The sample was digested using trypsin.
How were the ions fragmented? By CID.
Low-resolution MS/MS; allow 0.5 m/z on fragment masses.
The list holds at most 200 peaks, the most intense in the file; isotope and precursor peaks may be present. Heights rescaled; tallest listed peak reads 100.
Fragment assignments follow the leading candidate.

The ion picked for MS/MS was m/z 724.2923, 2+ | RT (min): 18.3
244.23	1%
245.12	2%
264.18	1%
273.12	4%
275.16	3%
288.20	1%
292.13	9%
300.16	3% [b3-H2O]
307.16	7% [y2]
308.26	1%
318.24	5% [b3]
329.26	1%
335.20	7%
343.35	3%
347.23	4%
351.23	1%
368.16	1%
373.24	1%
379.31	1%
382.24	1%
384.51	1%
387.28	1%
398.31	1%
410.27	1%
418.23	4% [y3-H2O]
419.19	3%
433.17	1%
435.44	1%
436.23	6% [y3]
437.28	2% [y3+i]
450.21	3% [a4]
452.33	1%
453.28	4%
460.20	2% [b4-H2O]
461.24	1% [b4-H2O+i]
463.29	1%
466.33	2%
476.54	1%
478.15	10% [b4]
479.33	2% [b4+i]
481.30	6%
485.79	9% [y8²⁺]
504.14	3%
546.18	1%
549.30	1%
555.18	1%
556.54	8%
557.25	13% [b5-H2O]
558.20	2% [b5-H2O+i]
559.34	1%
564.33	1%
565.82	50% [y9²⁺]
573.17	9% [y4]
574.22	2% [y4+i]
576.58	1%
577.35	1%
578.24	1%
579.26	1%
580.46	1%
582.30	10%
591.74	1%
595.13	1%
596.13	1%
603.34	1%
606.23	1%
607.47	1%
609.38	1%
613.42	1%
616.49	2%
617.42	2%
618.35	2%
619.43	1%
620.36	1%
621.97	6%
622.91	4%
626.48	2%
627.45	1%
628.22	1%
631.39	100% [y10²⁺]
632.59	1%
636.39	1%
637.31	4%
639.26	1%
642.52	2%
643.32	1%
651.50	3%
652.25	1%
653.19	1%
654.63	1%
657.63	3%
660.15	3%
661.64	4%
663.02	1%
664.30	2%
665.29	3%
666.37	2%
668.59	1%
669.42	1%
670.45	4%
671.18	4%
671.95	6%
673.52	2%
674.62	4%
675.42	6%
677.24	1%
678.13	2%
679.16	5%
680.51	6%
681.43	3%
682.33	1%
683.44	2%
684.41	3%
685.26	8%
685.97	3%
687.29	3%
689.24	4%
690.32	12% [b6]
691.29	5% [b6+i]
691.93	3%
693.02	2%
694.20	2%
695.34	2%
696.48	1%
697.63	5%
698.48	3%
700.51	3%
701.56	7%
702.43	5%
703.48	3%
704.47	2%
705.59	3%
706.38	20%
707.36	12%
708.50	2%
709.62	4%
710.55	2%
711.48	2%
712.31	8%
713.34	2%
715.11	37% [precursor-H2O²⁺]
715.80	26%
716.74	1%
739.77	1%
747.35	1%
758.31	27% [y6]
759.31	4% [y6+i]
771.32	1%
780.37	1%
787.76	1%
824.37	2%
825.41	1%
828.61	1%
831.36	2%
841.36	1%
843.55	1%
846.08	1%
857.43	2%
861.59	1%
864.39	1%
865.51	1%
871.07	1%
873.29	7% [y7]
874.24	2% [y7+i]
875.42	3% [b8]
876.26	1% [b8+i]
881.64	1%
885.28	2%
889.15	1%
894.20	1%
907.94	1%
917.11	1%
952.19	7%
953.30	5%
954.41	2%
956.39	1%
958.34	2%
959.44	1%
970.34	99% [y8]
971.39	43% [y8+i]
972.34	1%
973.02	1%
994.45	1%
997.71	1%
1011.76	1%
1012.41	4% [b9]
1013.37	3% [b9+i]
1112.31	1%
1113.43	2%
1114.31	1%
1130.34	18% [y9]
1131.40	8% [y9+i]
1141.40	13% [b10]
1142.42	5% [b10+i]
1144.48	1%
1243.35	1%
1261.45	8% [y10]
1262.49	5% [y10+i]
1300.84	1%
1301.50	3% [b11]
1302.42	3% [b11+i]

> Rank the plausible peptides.
SVMC[Carbamidomethyl]PDGQHEC[Carbamidomethyl]K (99%)

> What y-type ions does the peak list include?
y2, y3, y4, y6, y7, y8, y9 and y10.

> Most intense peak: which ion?
The signal at m/z 631.39 is annotated y10²⁺: the last 10 residues (MCPDGQHECK), charge 2+.

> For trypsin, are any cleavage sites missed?
There are none.